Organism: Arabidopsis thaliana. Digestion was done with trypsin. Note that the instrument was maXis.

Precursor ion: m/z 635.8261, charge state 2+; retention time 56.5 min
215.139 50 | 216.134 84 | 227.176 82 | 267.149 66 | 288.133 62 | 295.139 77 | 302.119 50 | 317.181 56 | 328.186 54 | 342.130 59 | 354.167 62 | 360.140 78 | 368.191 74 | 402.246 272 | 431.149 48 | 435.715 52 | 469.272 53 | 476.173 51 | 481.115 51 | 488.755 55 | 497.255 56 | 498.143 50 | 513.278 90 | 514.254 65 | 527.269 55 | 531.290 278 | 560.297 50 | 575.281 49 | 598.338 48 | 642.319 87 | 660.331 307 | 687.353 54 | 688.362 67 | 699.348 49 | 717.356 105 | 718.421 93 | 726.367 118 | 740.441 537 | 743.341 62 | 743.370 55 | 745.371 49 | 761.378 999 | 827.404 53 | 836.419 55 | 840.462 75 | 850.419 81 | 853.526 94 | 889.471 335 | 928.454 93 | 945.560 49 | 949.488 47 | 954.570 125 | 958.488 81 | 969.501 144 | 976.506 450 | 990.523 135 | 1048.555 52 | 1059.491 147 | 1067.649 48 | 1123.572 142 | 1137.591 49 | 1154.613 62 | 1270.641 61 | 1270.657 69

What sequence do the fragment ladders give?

The precursor sits at m/z 635.8261 with charge 2+, so the neutral mass is 1269.638 Da.

From a start of water plus a proton (19.018), the y ions read from the C-terminal end:
y(n) 402.246: +383.228 = a stretch of undetermined residues
y(n) 531.290: +129.044 = E
y(n) 660.331: +129.041 = E
y(n) 761.378: +101.047 = T
y(n) 889.471: +128.093 = K
y(n) 976.506: +87.035 = S
y(n) 1123.572: +147.066 = F
Whole peptide (MH+) minus the last y ion: 147.07 = F

The steps fix FFSKTEE(383.228 Da), where a mass stands for residues that they leave open.

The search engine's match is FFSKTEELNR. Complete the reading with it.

LNR weighs 383.228, for the gap of 383.228.
The whole peptide comes to 1269.635 Da, against 1269.638 measured.

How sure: near certain, 99%
Fragment assignments: 761.378 is y(6) | 976.506 is y(8) | 889.471 is y(7) | 660.331 is y(5) | 531.290 is y(4) | 402.246 is y(3) | 1123.572 is y(9) | 513.278 is y(4)-H2O | 642.319 is y(5)-H2O | 216.134 is SK internal | 958.488 is y(8)-H2O | 360.140 is TEE internal | 267.149 is a(2) | 1270.641 is precursor | 342.130 is TEE-H2O internal | 317.181 is SKT internal | 488.755 is y(8)²⁺ | 743.370 is y(6)-H2O